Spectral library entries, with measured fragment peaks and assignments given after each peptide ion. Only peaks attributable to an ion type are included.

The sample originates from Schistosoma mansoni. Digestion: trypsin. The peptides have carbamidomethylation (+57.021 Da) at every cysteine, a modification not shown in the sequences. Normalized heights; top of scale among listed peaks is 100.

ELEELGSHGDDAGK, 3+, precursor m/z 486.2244
(102.0556,97%) a1
(110.0715,50%) Imm-H
(129.0660,21%) int AG
(129.1027,67%) y1-H2O
(130.0865,36%) y1-NH3
(147.1128,36%) y1
(186.1241,14%) y2-H2O
(204.1345,38%) y2
(215.1395,100%) a2
(225.0988,7%) int SH
(225.1235,34%) b2-H2O
(231.0988,14%) int EE-CO
(241.0821,39%) int EE-H2O
(243.1344,14%) b2
(259.0929,31%) int EE
(275.1717,64%) y3
(310.1153,6%) int HGD
(354.1667,23%) b3-H2O
(390.1993,21%) y4
(425.1422,18%) int HGDD
(505.2248,8%) y5
(562.2476,97%) y6
(682.2810,20%) y7-NH3
(699.3051,42%) y7
(786.3381,7%) y8
(825.3425,6%) y9-H2O
(843.3613,69%) y9
(956.4438,6%) y10
Match probability: 0.99

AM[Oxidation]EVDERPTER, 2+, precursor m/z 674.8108
(102.0550,10%) Imm-E
(112.0869,9%) Imm-R-NH3
(155.0811,12%) b2-CH4SO
(158.0926,6%) y1-NH3
(175.1188,45%) y1
(284.1241,7%) b3-CH4SO
(304.1612,6%) y2
(502.2623,23%) y4
(557.2661,6%) y9-NH3++
(658.3685,20%) y5
(770.3738,10%) y6-NH3
(787.4042,100%) y6
(885.4038,18%) y7-NH3
(1001.4999,17%) y8
(1110.5050,5%) b10-CH4SO
Match probability: 0.99